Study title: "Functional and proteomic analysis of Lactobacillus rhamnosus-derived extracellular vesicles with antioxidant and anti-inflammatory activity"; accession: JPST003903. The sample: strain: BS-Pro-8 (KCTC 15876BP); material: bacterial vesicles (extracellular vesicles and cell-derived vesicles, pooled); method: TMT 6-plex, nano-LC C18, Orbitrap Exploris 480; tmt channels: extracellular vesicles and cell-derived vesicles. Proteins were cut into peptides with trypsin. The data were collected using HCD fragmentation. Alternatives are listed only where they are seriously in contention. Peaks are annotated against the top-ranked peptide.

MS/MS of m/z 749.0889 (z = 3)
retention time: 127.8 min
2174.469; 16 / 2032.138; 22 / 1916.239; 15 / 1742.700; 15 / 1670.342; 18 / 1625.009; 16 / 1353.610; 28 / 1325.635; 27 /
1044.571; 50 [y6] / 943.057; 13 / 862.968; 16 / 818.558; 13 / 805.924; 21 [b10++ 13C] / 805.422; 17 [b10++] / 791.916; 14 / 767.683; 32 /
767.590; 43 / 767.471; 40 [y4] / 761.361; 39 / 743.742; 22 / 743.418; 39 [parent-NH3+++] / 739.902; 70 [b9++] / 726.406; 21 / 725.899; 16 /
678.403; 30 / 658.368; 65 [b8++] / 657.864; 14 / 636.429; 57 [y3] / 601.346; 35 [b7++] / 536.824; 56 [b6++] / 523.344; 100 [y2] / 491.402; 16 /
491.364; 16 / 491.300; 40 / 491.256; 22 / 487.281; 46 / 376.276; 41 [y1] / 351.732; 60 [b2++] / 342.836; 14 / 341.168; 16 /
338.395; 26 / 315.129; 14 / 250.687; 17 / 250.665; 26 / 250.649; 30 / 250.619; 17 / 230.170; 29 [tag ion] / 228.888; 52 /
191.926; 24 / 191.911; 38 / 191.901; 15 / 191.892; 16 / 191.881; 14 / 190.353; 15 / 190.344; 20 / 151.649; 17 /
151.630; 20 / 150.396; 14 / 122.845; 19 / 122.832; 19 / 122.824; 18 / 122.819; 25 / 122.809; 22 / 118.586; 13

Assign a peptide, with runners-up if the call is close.
[+229.1629]-K[+229.1629]DVVGDENYMIFK[+229.1629]
How sure: 99%
Other possibilities: none

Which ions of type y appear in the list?
y1, y2, y3, y4 and y6.

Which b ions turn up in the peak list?
b2, b6, b7, b8, b9 and b10.

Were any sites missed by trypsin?
1 (after K1).

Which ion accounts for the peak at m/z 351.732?
The peak at m/z 351.732 is the ion b2++, which here means the first 2 residues (KD), charge 2+.